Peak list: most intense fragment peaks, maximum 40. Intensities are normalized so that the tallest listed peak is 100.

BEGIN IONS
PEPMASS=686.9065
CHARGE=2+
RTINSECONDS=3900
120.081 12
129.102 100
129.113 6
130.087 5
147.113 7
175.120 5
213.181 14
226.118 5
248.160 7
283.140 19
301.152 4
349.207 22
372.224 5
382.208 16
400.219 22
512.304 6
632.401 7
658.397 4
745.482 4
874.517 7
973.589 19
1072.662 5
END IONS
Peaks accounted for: 147.113 y1; 248.160 y2; 349.207 y3; 632.401 y6; 745.482 y7; 874.517 y8; 973.589 y9; 1072.662 y10; 658.397 y12++; 301.152 b3; 400.219 b4; 129.102 y1-H2O; 130.087 y1-NH3; 283.140 b3-H2O; 382.208 b4-H2O; 372.224 a4
Peptide: GDKVVELGLITTK [confident]
Formula: C61H109N15O20; Bond coverage: 9 of 12; Order taken from the database: D2-K3, G8-I10

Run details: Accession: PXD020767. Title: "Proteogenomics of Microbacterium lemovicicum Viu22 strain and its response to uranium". The analysed material came from Microbacterium sp. LEw-1055. The sample: strain: Viu22. enzyme=trypsin. Tandem mass spectra were obtained on Q Exactive HF.